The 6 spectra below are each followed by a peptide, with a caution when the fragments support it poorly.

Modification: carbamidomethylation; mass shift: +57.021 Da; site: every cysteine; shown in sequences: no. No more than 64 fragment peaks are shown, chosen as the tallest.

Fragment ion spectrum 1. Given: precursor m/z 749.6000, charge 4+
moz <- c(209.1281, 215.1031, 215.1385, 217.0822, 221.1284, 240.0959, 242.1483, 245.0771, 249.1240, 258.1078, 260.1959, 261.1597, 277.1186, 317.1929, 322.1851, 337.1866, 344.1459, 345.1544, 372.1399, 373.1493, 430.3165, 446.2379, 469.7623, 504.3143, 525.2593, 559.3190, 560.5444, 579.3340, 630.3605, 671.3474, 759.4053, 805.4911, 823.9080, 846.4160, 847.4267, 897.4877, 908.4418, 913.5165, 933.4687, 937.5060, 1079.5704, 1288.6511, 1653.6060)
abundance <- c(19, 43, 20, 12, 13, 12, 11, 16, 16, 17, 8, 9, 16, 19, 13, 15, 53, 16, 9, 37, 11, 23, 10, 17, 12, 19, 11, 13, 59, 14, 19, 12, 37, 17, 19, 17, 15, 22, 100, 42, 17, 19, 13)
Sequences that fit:
* VDEFPLGGHM(ox)VSDEYEQLSSEALEAAR [high]
Matched peaks: b(2) at 215.1031, y(3) at 317.1929, b(3) at 344.1459, y(4) at 446.2379, y(5) at 559.3190, y(6) at 630.3605, y(7) at 759.4053, y(9) at 933.4687

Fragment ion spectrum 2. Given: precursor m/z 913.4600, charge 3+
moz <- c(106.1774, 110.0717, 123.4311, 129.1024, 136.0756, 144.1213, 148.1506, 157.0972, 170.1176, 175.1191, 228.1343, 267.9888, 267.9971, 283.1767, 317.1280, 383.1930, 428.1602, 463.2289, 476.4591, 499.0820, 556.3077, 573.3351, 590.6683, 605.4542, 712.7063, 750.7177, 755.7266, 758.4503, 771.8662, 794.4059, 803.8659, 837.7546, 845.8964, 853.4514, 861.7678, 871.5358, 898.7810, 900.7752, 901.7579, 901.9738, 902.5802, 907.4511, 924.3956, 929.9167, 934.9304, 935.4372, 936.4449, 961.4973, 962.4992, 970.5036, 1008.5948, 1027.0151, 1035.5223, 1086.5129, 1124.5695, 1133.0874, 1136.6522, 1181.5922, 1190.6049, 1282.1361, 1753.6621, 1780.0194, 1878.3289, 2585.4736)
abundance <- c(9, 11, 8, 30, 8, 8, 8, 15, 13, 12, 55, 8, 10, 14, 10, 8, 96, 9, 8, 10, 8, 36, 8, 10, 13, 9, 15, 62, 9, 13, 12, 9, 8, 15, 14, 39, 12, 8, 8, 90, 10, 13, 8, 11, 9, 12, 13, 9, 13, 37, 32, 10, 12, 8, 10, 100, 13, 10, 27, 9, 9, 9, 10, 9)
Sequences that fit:
* GVAMN(deam)PVEHPFGGGNHQHIGKPSTIR [high]
* GVAMNPVEHPFGGGNHQHIGKPSTIR isolated at M+1 [very low]
The 1 Da shift has two readings: isotope or deamidation.
Matched peaks (top candidate): imm(H) at 110.0717, a(2) at 129.1024, b(2) at 157.0972, y(1) at 175.1191, b(3) at 228.1343, int(GKP) at 283.1767, int(PVEH) at 463.2289, y(5)-NH3 at 556.3077, y(5) at 573.3351, y(7) at 758.4503, y(16)++ at 853.4514, y(8) at 871.5358, y(17)++ at 901.9738, precursor-H2O+++ at 907.4511, y(18)-H2O++ at 961.4973, y(18)++ at 970.5036, y(9) at 1008.5948, y(21)-NH3++ at 1124.5695, y(21)++ at 1133.0874, y(10) at 1136.6522, y(22)-H2O++ at 1181.5922, y(22)++ at 1190.6049

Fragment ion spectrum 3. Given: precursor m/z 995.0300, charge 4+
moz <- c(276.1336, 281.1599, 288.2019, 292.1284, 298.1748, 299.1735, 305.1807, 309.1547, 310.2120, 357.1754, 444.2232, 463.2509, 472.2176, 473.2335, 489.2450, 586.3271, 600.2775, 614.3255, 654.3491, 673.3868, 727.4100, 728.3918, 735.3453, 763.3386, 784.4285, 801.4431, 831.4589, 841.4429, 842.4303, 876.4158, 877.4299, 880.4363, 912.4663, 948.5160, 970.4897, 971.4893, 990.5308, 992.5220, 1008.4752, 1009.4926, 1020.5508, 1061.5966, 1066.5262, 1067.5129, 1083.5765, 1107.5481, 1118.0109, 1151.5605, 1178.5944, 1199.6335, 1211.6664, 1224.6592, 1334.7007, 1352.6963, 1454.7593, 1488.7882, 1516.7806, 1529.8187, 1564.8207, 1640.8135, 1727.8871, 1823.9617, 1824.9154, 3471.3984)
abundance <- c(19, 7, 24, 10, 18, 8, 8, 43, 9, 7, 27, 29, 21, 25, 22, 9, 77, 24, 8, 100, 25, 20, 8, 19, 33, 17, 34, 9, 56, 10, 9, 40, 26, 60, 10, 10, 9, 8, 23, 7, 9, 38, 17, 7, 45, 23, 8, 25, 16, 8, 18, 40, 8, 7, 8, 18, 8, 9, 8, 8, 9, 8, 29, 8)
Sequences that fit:
* SREQILDQLKNEILTSGNIPPNYQYIFQPISASAK isolated at M+1 [high]
Matched peaks: int(FQ) at 276.1336, int(YQ) at 292.1284, int(PIS) at 298.1748, y(3) at 305.1807, int(PPN) at 309.1547, int(LDQ) at 357.1754, y(5) at 463.2509, int(PPNY) at 472.2176, a(5) at 586.3271, int(PPNYQ) at 600.2775, b(5) at 614.3255, b(11)-H2O++ at 654.3491, y(7) at 673.3868, b(6) at 727.4100, int(PPNYQY) at 763.3386, b(13)++ at 784.4285, y(8) at 801.4431, b(7) at 842.4303, y(16)++ at 912.4663, y(9) at 948.5160, b(8) at 970.4897, b(8) 13C at 971.4893, b(18)++ at 1020.5508, y(10) at 1061.5966, b(9) at 1083.5765, b(10) at 1211.6664, y(11) at 1224.6592, y(12)-H2O at 1334.7007, b(12) at 1454.7593

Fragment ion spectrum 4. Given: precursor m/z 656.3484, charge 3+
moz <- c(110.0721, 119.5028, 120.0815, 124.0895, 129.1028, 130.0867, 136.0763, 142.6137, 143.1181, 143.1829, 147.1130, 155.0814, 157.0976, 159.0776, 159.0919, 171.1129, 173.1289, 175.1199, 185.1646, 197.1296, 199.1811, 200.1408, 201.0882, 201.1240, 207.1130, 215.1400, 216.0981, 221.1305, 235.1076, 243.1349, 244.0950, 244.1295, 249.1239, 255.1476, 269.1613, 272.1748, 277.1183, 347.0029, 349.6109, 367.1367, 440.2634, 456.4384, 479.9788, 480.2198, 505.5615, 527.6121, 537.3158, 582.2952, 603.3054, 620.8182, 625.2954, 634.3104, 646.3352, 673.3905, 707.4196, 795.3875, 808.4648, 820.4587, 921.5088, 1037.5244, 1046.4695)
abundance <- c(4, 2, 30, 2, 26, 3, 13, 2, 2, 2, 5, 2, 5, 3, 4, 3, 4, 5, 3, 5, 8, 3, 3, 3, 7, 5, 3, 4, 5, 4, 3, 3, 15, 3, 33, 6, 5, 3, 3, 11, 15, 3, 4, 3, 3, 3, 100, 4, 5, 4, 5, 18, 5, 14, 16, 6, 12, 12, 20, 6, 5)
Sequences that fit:
* DN(deam)NLLGRFDLTGIPPAPR [low]
* DNN(deam)LLGRFDLTGIPPAPR [low]
The doubt is over which residue is modified.
Matched peaks (top candidate): imm(F) at 120.0815, int(LG-CO) at 143.1181, int(TG) at 159.0776, int(LG) at 171.1129, y(1) at 175.1199, int(LT-H2O) at 197.1296, int(LT) at 215.1400, y(2)-NH3 at 255.1476, y(5)++ at 269.1613, y(2) at 272.1748, y(4) at 440.2634, y(5) at 537.3158, y(7) at 707.4196, y(8) at 808.4648

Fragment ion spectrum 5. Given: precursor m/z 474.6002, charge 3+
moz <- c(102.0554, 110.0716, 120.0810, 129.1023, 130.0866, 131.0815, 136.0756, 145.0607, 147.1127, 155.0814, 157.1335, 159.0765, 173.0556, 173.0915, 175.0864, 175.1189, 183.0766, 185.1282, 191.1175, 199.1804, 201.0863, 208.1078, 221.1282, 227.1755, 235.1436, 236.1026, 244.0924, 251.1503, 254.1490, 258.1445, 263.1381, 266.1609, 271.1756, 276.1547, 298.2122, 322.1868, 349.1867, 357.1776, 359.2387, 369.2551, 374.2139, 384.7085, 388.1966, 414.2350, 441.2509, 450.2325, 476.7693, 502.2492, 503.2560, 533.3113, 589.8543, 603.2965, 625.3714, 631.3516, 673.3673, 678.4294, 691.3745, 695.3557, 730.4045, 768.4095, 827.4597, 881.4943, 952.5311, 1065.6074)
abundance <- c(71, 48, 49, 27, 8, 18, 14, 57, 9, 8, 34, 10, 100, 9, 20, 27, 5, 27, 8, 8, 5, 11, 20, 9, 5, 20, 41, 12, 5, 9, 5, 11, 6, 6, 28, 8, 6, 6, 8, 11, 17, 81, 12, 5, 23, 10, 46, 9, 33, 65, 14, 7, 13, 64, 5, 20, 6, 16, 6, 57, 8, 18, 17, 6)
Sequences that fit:
* (carb)-EAILAIHKEAQR [very high]
Matched peaks: imm(E) at 102.0554, imm(H) at 110.0716, a(1) at 145.0607, int(AI-CO) at 157.1335, b(1) at 173.0556, int(EA-CO) at 173.0915, y(1) at 175.1189, int(EA-H2O) at 183.0766, int(AI) at 185.1282, int(IL-CO) at 199.1804, int(EA) at 201.0863, int(IL) at 227.1755, b(2) at 244.0924, int(IH) at 251.1503, int(KE) at 258.1445, int(HK) at 266.1609, int(AIL) at 298.2122, int(AIH) at 322.1868, b(3) at 357.1776, y(3) at 374.2139, y(6)++ at 384.7085, y(7)++ at 441.2509, y(8)++ at 476.7693, y(4) at 503.2560, y(9)++ at 533.3113, y(10)++ at 589.8543, y(11)++ at 625.3714, y(5) at 631.3516, y(6) at 768.4095, y(7) at 881.4943, y(8) at 952.5311, y(9) at 1065.6074

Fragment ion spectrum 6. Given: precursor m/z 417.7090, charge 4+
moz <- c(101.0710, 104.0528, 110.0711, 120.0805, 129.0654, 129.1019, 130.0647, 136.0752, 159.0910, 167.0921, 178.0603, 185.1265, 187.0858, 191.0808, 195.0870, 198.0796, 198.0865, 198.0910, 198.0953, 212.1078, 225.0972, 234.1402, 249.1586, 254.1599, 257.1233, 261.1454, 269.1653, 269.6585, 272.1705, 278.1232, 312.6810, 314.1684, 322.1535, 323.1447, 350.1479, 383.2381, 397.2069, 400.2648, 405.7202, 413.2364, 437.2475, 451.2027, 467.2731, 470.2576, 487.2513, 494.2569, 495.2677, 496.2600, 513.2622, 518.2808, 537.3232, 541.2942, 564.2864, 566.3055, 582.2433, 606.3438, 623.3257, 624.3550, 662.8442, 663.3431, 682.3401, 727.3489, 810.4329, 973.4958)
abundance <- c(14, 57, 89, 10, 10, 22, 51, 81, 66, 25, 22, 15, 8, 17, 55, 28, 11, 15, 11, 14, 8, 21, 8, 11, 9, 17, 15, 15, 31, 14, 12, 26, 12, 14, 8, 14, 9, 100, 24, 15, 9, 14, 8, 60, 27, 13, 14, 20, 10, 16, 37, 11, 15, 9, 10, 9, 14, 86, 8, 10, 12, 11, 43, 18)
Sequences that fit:
* MGHQQLYWSHPRK [very high]
Matched peaks: imm(Q) at 101.0710, imm(M) at 104.0528, imm(H) at 110.0711, y(1)-H2O at 129.1019, imm(Y) at 136.0752, imm(W) at 159.0910, int(GH-CO) at 167.0921, int(GH) at 195.0870, int(SH) at 225.0972, int(PR) at 254.1599, int(QQ) at 257.1233, y(4)++ at 269.1653, y(5)++ at 312.6810, int(YW-CO) at 322.1535, int(GHQ) at 323.1447, int(YW) at 350.1479, y(3)-NH3 at 383.2381, y(6)-NH3++ at 397.2069, y(3) at 400.2648, y(6)++ at 405.7202, int(GHQQ) at 451.2027, y(7)++ at 487.2513, y(4) at 537.3232, b(5) at 582.2433, y(5)-H2O at 606.3438, y(5) at 624.3550, y(10)-H2O++ at 662.8442, y(10)-NH3++ at 663.3431, y(6) at 810.4329, y(7) at 973.4958

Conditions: This one is from Homo sapiens. The digest was prepared with trypsin. Which fragmentation method? HCD.